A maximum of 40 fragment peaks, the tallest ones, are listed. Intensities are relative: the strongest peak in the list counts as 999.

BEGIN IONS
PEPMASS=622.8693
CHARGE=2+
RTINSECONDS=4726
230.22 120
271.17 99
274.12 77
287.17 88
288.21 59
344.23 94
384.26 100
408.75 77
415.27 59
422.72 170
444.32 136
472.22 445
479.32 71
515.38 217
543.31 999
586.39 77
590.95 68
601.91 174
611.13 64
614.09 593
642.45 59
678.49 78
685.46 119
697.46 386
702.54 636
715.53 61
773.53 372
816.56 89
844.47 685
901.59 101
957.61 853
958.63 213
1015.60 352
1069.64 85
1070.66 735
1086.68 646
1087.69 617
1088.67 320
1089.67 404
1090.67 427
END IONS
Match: (tmt)-GGQAPGFLLR
P(correct): 99%
PTMs: a TMT 6/10/11-plex tag on the N-terminus
Elemental formula: C54[13C]4H94N15[15N]O14
Calculated mass: 1243.7240 Da
Error: +0.0 ppm
From protein: Chromodomain-helicase-DNA-binding protein 1-like (CHD1L, Q86WJ1)
Taxon: Homo sapiens
Precursor neutral mass: 1243.724 Da
Order not shown by the fragments: P5-G6
Marked peaks: 271.17 y2-NH3; 287.17 b1; 344.23 b2; 384.26 y3-NH3; 444.32 a3; 472.22 b3; 515.38 a4; 543.31 b4; 614.09 prec-H2O++; 685.46 y6-NH3; 697.46 b6; 702.54 y6; 773.53 y7; 816.56 a7; 844.47 b7; 901.59 y8; 957.61 b8; 958.63 y9; 1070.66 b9

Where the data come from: Source organism: Homo sapiens. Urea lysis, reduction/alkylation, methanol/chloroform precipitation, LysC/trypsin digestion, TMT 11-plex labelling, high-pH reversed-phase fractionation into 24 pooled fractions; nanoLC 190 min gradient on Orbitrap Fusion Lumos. Experimental condition: run type: fraction series; strain: Jurkat; material: cells; health: T-cell acute lymphoblastic leukemia cell line; time: 4 hours; tmt channels: vehicle (DMSO) x3, ALV1 1 µM, ALV2 1 µM; fraction: 10. The sample was digested using trypsin. Peptides were fragmented with CID and the spectra were recorded on Orbitrap Fusion Lumos. Fragments were measured at unit resolution, so match them within 0.5 m/z.